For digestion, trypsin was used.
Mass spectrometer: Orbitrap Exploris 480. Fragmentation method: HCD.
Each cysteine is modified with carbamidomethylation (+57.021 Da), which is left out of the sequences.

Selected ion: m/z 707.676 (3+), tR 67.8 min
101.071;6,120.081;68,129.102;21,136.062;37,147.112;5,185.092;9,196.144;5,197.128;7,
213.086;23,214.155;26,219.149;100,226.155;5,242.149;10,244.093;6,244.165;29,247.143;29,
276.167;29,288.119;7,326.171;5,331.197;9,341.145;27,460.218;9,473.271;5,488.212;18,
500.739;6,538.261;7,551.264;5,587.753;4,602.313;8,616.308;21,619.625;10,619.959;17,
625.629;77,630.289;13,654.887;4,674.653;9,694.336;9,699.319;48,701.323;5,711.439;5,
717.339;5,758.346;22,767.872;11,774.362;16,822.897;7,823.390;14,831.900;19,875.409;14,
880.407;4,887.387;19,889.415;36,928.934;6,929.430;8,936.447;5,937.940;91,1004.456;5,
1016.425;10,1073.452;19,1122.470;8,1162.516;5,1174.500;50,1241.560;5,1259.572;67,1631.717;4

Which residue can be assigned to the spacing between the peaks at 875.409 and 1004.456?
Spacing 129.047 -> glutamate (E), residue mass 129.043.

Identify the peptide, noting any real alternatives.
VFPDQFKPGTETGDEAASPK
P(correct): 99%

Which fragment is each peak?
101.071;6 immonium Q,120.081;68 immonium F,129.102;21 y1-18,136.062;37 n/a,147.112;5 y1,185.092;9 int SP,196.144;5 n/a,197.128;7 n/a,
213.086;23 int PD,214.155;26 n/a,219.149;100 a2,226.155;5 y2-18,242.149;10 n/a,244.093;6 int DQ,244.165;29 y2,247.143;29 b2,
276.167;29 n/a,288.119;7 int GTE,326.171;5 n/a,331.197;9 y3,341.145;27 int PDQ,460.218;9 n/a,473.271;5 y5,488.212;18 int FPDQ,
500.739;6 n/a,538.261;7 n/a,551.264;5 n/a,587.753;4 n/a,602.313;8 y6,616.308;21 int PDQFK,619.625;10 n/a,619.959;17 n/a,
625.629;77 y18^3,630.289;13 y13^2,654.887;4 n/a,674.653;9 y19^3,694.336;9 y14^2,699.319;48 n/a,701.323;5 n/a,711.439;5 n/a,
717.339;5 y7,758.346;22 n/a,767.872;11 y15^2,774.362;16 y8,822.897;7 y16-18^2,823.390;14 y16-17^2,831.900;19 y16^2,875.409;14 y9,
880.407;4 y17-18^2,887.387;19 n/a,889.415;36 y17^2,928.934;6 y18-18^2,929.430;8 y18-17^2,936.447;5 n/a,937.940;91 y18^2,1004.456;5 y10,
1016.425;10 n/a,1073.452;19 n/a,1122.470;8 n/a,1162.516;5 y12,1174.500;50 n/a,1241.560;5 y13-18,1259.572;67 y13,1631.717;4 b15-17